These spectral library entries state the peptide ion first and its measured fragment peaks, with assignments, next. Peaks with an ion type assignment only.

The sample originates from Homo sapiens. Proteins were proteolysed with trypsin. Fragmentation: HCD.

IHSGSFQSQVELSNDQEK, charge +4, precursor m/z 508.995
101.071 | 32 imm(Q)
102.056 | 31 imm(E)
110.072 | 15 imm(H)
120.081 | 100 imm(F)
129.103 | 21 y1-H2O
147.113 | 22 y1
201.125 | 13 int(LS)
216.098 | 55 int(QS)
229.119 | 13 int(VE)
251.150 | 38 b2
258.145 | 15 y2-H2O
276.157 | 15 y2
387.186 | 18 y3-NH3
404.215 | 15 y3
464.227 | 26 b5-H2O
482.237 | 41 b5
519.243 | 34 y4
611.296 | 19 b6-H2O
629.304 | 33 b6
633.285 | 45 y5
703.290 | 15 y6-NH3
720.316 | 81 y6
757.361 | 22 b7
833.401 | 37 y7
962.445 | 21 y8
972.454 | 25 b9
1061.510 | 14 y9
Assignment confidence: 99%